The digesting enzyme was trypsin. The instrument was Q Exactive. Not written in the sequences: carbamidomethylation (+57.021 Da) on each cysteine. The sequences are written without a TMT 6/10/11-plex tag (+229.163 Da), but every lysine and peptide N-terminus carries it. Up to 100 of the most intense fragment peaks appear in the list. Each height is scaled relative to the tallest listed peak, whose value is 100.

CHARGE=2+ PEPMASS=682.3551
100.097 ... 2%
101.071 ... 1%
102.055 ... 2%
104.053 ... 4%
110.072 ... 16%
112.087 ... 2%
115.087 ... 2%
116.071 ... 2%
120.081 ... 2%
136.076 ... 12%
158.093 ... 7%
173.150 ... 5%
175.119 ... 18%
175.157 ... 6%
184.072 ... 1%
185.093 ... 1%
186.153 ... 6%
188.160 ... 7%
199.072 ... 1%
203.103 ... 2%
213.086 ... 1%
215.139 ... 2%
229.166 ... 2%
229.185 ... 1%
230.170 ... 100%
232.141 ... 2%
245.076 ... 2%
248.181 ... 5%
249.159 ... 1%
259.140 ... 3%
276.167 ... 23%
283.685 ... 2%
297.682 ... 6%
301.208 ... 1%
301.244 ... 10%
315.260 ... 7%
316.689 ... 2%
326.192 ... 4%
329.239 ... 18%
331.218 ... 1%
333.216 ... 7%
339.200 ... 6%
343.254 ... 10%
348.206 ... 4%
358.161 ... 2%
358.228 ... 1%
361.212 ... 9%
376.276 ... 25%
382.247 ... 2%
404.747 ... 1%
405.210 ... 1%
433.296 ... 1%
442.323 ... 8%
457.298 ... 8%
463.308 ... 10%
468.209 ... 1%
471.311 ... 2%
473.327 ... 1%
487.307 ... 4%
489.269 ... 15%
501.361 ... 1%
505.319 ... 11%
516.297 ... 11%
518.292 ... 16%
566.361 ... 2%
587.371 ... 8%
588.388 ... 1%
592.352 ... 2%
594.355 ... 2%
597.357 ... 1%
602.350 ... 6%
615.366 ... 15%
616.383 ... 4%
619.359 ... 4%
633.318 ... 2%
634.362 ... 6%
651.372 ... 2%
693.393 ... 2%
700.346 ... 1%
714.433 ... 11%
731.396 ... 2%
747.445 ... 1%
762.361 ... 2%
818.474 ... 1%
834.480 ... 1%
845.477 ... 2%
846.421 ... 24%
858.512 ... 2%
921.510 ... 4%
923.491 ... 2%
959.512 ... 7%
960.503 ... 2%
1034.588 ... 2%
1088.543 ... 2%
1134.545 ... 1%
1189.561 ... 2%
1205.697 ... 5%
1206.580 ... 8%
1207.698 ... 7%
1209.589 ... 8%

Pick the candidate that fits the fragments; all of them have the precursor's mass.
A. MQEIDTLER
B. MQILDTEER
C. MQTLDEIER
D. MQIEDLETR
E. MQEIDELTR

Chosen: D (MQIEDLETR).

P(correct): 99%
Matched peaks: 175.119 -> y1 +R; 276.167 -> y2 +T; 405.210 -> y3 +E; 518.292 -> y4 +L; 633.318 -> y5 +D; 762.361 -> y6 +E; 361.212 -> b1 +M; 489.269 -> b2 +Q; 602.350 -> b3 +I; 731.396 -> b4 +E; 846.421 -> b5 +D; 959.512 -> b6 +L; 1088.543 -> b7 +E; 158.093 -> y1-NH3; 259.140 -> y2-NH3; 333.216 -> a1; 358.161 -> int. IED; 101.071 -> immonium Q; 102.055 -> immonium E; 104.053 -> immonium M; 112.087 -> immonium R-NH3; 230.170 -> whole tag